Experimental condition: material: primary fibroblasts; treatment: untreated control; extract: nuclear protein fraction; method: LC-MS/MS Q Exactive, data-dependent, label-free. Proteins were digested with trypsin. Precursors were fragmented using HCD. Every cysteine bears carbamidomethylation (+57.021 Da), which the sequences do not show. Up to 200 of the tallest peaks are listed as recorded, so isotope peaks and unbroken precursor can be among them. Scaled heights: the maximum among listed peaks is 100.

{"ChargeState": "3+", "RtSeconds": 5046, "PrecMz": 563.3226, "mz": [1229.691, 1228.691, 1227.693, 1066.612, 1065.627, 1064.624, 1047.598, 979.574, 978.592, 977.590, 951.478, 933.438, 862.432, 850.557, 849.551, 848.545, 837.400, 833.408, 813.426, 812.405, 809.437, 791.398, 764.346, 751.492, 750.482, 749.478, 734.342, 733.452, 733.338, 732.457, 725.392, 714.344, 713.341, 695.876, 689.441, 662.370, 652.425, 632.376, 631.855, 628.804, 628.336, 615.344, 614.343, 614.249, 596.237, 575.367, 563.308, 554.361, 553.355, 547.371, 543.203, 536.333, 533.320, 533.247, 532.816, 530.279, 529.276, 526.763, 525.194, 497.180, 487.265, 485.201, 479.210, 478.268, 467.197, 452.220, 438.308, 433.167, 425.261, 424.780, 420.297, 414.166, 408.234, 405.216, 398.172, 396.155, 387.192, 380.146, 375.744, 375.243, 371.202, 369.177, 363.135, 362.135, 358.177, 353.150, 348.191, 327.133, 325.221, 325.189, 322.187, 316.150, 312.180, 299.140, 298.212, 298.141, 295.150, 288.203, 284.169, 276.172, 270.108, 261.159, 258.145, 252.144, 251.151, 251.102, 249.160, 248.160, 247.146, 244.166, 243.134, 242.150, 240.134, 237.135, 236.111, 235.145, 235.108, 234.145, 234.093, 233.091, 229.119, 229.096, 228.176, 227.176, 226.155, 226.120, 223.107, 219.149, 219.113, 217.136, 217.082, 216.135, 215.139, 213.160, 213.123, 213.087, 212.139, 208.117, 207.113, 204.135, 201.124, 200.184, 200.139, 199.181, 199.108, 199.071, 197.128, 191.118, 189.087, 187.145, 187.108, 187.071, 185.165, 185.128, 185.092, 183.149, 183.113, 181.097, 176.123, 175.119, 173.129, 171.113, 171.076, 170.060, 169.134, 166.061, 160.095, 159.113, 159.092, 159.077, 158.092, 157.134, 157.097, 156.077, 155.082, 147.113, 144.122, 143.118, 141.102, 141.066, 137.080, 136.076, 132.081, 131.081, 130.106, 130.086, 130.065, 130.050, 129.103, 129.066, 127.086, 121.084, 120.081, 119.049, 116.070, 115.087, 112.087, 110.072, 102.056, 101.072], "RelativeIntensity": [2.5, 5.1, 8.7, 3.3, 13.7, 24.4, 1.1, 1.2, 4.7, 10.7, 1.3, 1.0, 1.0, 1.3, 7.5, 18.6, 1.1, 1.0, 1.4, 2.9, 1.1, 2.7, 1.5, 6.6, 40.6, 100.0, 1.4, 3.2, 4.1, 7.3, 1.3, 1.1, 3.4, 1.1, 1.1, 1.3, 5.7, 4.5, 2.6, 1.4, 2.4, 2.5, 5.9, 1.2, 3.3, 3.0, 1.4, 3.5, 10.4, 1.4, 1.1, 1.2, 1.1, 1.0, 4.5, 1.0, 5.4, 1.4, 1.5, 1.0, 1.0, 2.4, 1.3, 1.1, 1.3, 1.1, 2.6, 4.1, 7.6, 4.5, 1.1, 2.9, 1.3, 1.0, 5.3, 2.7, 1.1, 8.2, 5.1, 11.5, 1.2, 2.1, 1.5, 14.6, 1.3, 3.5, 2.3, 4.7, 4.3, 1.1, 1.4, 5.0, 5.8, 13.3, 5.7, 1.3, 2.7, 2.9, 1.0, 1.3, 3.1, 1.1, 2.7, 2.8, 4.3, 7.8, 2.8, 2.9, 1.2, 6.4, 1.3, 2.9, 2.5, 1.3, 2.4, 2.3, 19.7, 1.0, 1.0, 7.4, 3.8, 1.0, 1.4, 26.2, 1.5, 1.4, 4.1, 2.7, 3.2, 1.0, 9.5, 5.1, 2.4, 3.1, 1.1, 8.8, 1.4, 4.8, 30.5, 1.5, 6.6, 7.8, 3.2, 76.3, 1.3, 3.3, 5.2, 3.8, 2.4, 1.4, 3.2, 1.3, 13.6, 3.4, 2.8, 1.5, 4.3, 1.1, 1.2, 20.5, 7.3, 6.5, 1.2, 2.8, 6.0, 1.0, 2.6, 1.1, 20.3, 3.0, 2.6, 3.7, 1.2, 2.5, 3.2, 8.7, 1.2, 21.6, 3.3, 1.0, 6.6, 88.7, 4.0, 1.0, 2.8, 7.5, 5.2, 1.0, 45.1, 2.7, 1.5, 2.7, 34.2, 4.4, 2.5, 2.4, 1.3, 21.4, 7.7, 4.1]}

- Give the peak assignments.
  y1: 175.119
y2: 312.180
y3: 425.261
y4: 553.355
y5: 652.425
y6: 749.478
y6++: 375.243
y7: 848.545
y7++: 424.780
y8: 977.590
y9: 1064.624
y9++: 532.816
y10: 1227.693
y10++: 614.343
y11++: 695.876
b2: 227.176
b3: 298.212
y1-NH3: 158.092
y2-NH3: 295.150
y3-NH3: 408.234
y4-NH3: 536.333
y6-NH3: 732.457
y9-NH3: 1047.598
a2: 199.181
int IA-CO: 157.134
int VP-CO: 169.134
int IA: 185.128
int SE-CO: 189.087
int VP: 197.128
int SE-H2O: 199.071
int EV-CO: 201.124
int AY-CO: 207.113
int SE: 217.082
int YS-CO: 223.107
int EV: 229.119
int YS-H2O: 233.091
int AY: 235.108
int YS: 251.102
int LH: 251.151
int SEV-H2O: 298.141
int YY-CO: 299.140
int SEV: 316.150
int PVK: 325.221
int YY: 327.133
int IAY: 348.191
int YSE-H2O: 362.135
int YSE: 380.146
int YYS-H2O: 396.155
int AYY: 398.172
int YYS: 414.166
int PVKL: 438.308
int YSEV: 479.210
int AYYS: 485.201
int PVKLH: 575.367
imm(E): 102.056
imm(H): 110.072
imm(R-NH3): 112.087
imm(Y): 136.076
imm(Y) isotope: 137.080
y1 isotope: 176.123
a2 isotope: 200.184
int AY-CO isotope: 208.117
int YS-H2O isotope: 234.093
int AY isotope: 236.111
int YSE-H2O isotope: 363.135
y6++ isotope: 375.744
y9++ isotope: 533.320
y4 isotope: 554.361
y6 isotope: 750.482
y6 2nd isotope: 751.492
y7 isotope: 849.551
y7 2nd isotope: 850.557
y8 isotope: 978.592
y9 isotope: 1065.627
y10 isotope: 1228.691
y10 2nd isotope: 1229.691

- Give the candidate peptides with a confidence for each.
  LIAYYSEVPVKLHR 0.99